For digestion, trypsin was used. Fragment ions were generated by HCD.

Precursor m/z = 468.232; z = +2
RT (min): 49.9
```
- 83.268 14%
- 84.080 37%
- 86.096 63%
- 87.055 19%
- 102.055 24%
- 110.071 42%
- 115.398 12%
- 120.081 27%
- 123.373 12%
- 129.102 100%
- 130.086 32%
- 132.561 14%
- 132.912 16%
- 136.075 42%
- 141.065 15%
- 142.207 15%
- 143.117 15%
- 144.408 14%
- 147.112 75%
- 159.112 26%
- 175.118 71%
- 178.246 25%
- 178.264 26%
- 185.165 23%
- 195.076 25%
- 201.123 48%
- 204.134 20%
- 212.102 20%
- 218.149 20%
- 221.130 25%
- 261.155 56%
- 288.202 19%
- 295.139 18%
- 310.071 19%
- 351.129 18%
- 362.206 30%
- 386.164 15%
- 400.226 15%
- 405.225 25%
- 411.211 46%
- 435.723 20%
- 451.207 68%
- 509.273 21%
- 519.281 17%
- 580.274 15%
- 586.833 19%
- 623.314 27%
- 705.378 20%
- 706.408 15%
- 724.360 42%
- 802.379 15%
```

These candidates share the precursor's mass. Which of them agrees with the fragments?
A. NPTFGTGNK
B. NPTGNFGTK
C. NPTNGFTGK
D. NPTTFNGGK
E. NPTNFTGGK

The answer is E. Match counts for b and y ions: 6 for A, 5 for B, 7 for C, 7 for D and 9 for E.

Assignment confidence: 0.99
Fragment annotation: Imm-K-NH3 = 84.080; a1 = 87.055; Imm-F = 120.081; y1-H2O = 129.102; y1-NH3 = 130.086; y1 = 147.112; b2-NH3 = 195.076; y2 = 204.134; b2 = 212.102; y3 = 261.155; b3-H2O = 295.139; y4 = 362.206; y8 2+ = 411.211; y5 = 509.273; y6 = 623.314; y7 = 724.360